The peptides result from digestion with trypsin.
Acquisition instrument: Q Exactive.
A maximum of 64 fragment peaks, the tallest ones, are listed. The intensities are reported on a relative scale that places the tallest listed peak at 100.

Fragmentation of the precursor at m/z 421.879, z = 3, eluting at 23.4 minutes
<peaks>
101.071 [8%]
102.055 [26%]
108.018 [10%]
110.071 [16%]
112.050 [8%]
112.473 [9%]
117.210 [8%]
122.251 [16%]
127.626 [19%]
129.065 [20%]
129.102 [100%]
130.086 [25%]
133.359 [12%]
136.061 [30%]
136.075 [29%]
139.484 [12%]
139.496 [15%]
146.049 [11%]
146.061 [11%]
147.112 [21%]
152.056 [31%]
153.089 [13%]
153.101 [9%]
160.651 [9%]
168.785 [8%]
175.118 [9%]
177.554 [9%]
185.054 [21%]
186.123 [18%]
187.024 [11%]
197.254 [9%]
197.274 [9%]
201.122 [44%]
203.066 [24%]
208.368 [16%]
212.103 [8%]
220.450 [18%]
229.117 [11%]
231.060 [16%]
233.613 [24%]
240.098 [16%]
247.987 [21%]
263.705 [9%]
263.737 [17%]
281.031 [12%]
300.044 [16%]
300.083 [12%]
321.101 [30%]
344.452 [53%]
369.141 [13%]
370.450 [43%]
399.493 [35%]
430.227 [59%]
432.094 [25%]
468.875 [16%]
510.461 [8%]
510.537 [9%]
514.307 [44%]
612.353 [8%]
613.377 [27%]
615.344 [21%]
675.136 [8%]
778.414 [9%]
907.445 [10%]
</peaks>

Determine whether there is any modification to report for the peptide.
No.

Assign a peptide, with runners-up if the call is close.
VEQEYGKPGEK, 99%

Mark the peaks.
129.102 (y_1-H2O); 430.227 (y_4); 201.122 (a_2); 136.075 (imm Y); 102.055 (imm E); 130.086 (y_1-NH3); 615.344 (y_6); 147.112 (y_1); 229.117 (b_2); 907.445 (y_8); 101.071 (imm Q)

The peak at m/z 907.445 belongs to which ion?
m/z 907.445 represents y_8, namely the last 8 residues (EYGKPGEK), charge 1+.

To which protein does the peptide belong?
Isoleucine--tRNA ligase (ileS, P00956, Escherichia coli), residues 106 to 116.

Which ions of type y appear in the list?
y1, y4, y6 and y8.

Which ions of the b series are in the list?
b2.